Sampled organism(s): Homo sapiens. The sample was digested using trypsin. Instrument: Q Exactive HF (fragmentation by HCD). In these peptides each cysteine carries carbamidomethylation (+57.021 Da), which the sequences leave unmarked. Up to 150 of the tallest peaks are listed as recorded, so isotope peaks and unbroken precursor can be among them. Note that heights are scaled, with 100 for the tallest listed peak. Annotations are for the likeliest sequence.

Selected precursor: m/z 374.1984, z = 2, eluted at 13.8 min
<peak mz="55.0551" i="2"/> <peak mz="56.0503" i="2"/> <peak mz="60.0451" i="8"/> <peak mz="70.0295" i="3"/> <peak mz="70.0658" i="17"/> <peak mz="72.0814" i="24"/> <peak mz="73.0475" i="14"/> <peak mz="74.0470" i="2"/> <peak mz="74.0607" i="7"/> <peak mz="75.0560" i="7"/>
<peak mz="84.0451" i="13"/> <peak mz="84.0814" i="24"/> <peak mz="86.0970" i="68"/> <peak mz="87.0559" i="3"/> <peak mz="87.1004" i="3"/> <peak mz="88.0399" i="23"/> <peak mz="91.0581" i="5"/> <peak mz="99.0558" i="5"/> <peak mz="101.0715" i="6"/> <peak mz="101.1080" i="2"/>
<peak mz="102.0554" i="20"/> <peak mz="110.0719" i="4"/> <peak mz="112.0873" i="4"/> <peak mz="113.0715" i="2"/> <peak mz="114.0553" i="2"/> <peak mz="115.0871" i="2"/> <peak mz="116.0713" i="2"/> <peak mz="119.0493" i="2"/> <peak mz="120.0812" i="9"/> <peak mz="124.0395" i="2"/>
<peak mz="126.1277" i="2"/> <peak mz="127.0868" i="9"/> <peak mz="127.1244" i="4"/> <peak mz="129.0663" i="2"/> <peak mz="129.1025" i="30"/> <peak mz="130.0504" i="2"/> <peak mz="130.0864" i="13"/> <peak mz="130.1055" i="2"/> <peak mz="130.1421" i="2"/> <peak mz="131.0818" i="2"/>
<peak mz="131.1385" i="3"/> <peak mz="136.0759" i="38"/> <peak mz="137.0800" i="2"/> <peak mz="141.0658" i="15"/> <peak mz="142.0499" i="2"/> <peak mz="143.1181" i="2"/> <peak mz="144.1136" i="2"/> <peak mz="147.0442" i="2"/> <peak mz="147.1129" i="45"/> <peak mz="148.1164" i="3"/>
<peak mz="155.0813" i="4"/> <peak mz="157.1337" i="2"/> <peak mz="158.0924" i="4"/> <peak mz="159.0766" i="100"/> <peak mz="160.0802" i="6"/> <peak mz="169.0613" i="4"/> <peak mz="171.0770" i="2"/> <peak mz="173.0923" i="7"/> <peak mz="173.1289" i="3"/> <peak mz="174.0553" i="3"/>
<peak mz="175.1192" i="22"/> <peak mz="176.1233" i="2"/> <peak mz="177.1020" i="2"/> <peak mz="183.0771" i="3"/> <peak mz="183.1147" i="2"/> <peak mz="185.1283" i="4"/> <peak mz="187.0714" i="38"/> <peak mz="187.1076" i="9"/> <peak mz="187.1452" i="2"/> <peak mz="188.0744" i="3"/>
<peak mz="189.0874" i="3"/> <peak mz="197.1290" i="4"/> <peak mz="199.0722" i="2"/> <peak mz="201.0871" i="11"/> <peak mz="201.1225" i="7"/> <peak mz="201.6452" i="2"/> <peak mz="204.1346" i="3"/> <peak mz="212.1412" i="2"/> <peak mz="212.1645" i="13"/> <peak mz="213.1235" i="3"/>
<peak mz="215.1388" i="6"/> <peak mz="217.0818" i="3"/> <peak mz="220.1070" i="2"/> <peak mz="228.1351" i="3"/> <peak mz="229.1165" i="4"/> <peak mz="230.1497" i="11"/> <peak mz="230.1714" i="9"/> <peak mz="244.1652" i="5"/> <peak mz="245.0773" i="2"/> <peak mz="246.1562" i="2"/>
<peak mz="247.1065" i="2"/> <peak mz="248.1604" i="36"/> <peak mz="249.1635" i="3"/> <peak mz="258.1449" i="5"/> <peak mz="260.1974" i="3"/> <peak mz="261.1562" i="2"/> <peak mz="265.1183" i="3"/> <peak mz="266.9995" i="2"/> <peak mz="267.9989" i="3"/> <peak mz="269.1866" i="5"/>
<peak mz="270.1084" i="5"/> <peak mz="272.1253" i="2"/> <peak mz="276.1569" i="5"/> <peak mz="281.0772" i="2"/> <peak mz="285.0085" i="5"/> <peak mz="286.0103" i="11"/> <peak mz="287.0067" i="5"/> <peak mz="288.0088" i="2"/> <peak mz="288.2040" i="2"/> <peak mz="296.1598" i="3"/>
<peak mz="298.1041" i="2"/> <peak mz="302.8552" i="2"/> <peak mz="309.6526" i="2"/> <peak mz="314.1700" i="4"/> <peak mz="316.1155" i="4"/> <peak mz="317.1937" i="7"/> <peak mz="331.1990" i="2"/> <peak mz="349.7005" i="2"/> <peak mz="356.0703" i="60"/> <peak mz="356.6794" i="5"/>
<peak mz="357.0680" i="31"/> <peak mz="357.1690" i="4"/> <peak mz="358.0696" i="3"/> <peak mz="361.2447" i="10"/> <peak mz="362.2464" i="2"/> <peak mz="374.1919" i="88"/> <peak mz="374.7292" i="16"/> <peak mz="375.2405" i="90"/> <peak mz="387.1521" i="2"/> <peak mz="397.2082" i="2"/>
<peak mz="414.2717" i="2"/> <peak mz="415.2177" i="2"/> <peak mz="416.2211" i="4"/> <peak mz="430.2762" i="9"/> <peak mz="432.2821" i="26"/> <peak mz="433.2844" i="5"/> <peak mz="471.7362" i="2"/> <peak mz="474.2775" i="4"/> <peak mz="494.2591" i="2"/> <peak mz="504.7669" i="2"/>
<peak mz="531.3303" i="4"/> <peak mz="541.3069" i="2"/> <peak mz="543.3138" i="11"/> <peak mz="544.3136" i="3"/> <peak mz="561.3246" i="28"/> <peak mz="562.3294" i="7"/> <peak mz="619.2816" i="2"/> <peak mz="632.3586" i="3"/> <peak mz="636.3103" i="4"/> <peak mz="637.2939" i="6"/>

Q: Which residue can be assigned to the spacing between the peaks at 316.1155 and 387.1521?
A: The gap comes to 71.0366. The residue that fits is alanine (A), residue mass 71.0371.

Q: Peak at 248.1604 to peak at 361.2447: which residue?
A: Taking the difference yields 113.0843, in agreement with leucine or isoleucine (L/I), residue mass 113.0841.

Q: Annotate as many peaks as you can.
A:
147.1129: y1
248.1604: y2
361.2447: y3
432.2821: y4
561.3246: y5
632.3586: y6
187.0714: b2
316.1155: b3
387.1521: b4
129.1025: y1-18
130.0864: y1-17
230.1497: y2-18
414.2717: y4-18
543.3138: y5-18
169.0613: b2-18
298.1041: b3-18
88.0399: a1
159.0766: a2
157.1337: internal AL-28
173.0923: internal AE-28
183.0771: internal AE-18
185.1283: internal AL
187.1452: internal LT-28
197.1290: internal LT-18
201.0871: internal AE
215.1388: internal LT
272.1253: internal AEA
296.1598: internal EAL-18
314.1700: internal EAL
415.2177: internal EALT
74.0607: T immonium
84.0451: E-18 immonium
84.0814: K-17 immonium
86.0970: L/I immonium
101.1080: K immonium
102.0554: E immonium
87.1004: L/I immonium+i
130.1055: y1-18+i
148.1164: y1+i
160.0802: a2+i
188.0744: b2+i
249.1635: y2+i
362.2464: y3+i
433.2844: y4+i
544.3136: y5-18+i
562.3294: y5+i

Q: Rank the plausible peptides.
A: DAEALTK
Assignment confidence: 99%
Could also be: none close

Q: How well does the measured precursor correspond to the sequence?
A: Theoretical m/z 374.1978; mass error +1.6 ppm.

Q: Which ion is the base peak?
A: The ion at m/z 159.0766 is a2, corresponding to the first 2 residues (DA), charge 1+, minus CO.

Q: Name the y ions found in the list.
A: y1, y2, y3, y4, y5 and y6.